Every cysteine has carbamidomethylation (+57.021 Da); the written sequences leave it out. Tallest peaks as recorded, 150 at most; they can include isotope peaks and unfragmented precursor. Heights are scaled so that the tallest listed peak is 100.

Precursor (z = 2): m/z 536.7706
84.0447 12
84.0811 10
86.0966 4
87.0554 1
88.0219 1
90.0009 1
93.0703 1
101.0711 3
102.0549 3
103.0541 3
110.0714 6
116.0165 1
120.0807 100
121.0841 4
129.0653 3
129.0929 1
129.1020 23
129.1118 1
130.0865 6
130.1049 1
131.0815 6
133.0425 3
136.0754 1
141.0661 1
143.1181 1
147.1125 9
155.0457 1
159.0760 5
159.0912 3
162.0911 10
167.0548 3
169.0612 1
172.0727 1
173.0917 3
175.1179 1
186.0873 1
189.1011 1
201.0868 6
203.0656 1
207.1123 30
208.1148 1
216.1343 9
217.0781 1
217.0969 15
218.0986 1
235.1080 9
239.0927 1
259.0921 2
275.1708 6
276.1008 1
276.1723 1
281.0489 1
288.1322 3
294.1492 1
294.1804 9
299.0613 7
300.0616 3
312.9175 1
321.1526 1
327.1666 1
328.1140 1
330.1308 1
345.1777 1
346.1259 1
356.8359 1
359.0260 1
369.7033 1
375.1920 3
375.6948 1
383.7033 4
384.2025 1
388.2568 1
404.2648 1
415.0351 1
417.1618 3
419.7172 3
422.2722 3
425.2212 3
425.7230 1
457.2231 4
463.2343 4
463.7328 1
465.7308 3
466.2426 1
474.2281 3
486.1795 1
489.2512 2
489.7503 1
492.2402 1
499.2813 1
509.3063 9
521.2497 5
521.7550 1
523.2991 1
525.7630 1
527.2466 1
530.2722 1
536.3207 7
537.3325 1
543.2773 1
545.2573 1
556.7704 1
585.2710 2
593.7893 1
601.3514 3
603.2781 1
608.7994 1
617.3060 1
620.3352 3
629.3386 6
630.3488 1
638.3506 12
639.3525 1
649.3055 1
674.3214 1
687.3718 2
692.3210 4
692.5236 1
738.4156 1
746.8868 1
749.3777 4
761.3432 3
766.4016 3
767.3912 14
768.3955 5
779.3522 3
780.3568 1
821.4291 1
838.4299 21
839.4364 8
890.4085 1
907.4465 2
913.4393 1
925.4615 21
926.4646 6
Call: FSAEESKFK - 99%
Elemental formula: C49H73N11O16
Calculated monoisotopic mass: 1071.5237 Da
Explained intensity: 72%
Bond coverage: 8 of 8
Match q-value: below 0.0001
Residues whose order the peaks leave open: none
What each peak is: 84.0447 is imm E-H2O | 84.0811 is imm K-NH3 | 102.0549 is imm E | 120.0807 is imm F | 121.0841 is imm F 13C | 129.1020 is y1-H2O | 130.0865 is y1-NH3 | 130.1049 is y1-H2O 13C | 131.0815 is int SA-CO | 141.0661 is int SA-H2O | 147.1125 is y1 | 159.0760 is int SA | 173.0917 is int AE-CO | 201.0868 is int AE | 207.1123 is a2 | 208.1148 is a2 13C | 216.1343 is int SK | 217.0969 is b2-H2O | 218.0986 is b2-H2O 13C | 235.1080 is b2 | 259.0921 is int EE | 276.1723 is y2-H2O | 288.1322 is b3-H2O | 294.1804 is y2 | 327.1666 is int ESK-H2O | 328.1140 is int EES-H2O | 330.1308 is int AEE | 345.1777 is int ESK | 346.1259 is int EES | 375.1920 is y6-H2O^2 | 375.6948 is y6-H2O^2 13C | 404.2648 is y3-H2O | 417.1618 is int SAEE | 419.7172 is y7^2 | 422.2722 is y3 | 463.2343 is y8^2 | 463.7328 is y8^2 13C | 492.2402 is int ESKF | 509.3063 is y4 | 620.3352 is y5-H2O | 638.3506 is y5 | 639.3525 is y5 13C | 749.3777 is y6-H2O | 761.3432 is b7-H2O | 767.3912 is y6 | 768.3955 is y6 13C | 779.3522 is b7 | 780.3568 is b7 13C | 838.4299 is y7 | 839.4364 is y7 13C | 907.4465 is y8-H2O | 925.4615 is y8 | 926.4646 is y8 13C

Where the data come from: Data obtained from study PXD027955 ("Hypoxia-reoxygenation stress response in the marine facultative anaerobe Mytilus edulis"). The origin of the sample is Mytilus edulis. Sample conditions: material: digestive gland mitochondria; extract: phosphoprotein enrichment; treatment: hypoxia-reoxygenation (10 min anoxia, 15 min reoxygenation). The peptides result from digestion with trypsin. Instrument = Q Exactive.